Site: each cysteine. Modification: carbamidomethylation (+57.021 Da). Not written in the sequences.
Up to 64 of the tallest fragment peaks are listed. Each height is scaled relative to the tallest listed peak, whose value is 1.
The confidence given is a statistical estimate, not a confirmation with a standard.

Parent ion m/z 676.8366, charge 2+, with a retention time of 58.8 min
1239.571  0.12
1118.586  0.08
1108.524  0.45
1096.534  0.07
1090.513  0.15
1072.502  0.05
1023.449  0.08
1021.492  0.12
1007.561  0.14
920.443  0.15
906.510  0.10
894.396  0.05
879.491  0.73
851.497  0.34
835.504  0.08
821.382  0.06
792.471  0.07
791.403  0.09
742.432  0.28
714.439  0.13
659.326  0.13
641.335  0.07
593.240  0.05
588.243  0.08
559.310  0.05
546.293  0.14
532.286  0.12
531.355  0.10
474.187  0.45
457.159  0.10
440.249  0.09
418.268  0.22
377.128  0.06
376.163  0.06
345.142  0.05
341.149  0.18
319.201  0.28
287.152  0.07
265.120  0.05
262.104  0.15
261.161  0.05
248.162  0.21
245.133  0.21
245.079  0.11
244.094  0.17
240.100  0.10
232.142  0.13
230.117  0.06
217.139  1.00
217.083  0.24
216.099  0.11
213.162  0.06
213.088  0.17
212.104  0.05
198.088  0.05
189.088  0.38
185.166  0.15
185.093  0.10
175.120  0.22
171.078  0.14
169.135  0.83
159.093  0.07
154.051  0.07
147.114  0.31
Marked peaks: 262.104 = y2; 377.128 = y3; 474.187 = y4; 821.382 = y7; 532.286 = b4; 742.432 = b6; 879.491 = b7; 440.249 = b7^2; 546.293 = b9^2; 244.094 = y2-H2O; 245.079 = y2-NH3; 457.159 = y4-NH3; 593.240 = y5-H2O; 287.152 = b2-NH3; 714.439 = a6; 851.497 = a7; 341.149 = internal-PDQ
Assignment: FRVEPLHPDQD
Confidence: 0.99
Molecular formula: C60H89N17O19
Calculated mass: 1351.6521 Da
Precursor error: +4.9 ppm
Matched intensity: 30%
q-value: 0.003
Order not shown by the fragments: F1-E4, P5-L6, Q10-D11

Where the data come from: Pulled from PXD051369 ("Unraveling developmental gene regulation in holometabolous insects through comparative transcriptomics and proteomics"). The analysed material came from Bombyx mori. Conditions of this sample: material: whole animal; time: egg, freshly laid (white); stage: egg. Cleaved with trypsin. MS2 spectra: HCD, acquired on Orbitrap Exploris 480.